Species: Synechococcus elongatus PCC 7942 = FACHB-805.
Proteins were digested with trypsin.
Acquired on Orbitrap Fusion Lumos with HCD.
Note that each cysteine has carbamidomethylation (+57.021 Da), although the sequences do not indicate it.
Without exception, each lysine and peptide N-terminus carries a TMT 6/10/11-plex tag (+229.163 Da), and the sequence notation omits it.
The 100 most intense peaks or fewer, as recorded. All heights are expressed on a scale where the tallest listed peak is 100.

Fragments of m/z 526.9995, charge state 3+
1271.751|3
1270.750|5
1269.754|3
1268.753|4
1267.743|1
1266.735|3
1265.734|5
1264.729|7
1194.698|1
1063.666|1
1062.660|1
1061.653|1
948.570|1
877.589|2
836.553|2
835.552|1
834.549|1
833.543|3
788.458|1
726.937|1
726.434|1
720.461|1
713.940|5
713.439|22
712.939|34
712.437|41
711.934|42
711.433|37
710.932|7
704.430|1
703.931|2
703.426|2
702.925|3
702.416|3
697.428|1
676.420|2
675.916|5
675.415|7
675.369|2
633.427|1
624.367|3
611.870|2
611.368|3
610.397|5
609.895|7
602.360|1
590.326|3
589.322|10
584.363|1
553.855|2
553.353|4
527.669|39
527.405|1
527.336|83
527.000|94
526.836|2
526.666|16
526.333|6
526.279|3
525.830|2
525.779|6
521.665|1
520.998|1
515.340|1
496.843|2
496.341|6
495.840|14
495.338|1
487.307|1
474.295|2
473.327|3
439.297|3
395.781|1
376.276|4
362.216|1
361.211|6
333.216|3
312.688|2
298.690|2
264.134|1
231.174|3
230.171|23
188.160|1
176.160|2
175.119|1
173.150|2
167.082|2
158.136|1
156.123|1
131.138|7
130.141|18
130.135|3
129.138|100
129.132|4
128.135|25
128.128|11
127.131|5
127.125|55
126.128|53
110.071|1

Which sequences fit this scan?
1) MLDLSGKK, 99%

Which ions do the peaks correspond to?
tag reporter 126.128
tag reporter 127.125
tag reporter 127.131
tag reporter 128.128
tag reporter 128.135
tag reporter 129.132
tag reporter 129.138
tag reporter 130.135
tag reporter 130.141
tag reporter 131.138
cleaved tag 230.171
cleaved tag isotope 231.174
a1 333.216
b1 361.211
b1 isotope 362.216
y1 376.276
y3^2 395.781
y4^2 439.297
b2 474.295
y5^2 495.840
y5^2 isotope 496.341
y5^2 2nd isotope 496.843
precursor-18^3 520.998
precursor^3 527.000
precursor^3 isotope 527.336
precursor^3 2nd isotope 527.669
y6^2 553.353
y6^2 isotope 553.855
b3 589.322
b3 isotope 590.326
b7^2 602.360
y7^2 609.895
y7^2 isotope 610.397
y4 877.589

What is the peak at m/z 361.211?
mz=361.211; ion=b1; description=the first residue (M), charge 1+

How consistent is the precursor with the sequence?
The theoretical value, m/z 527.0001, yields a relative error of -1.1 ppm.

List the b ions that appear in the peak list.
b1, b2, b3 and b7.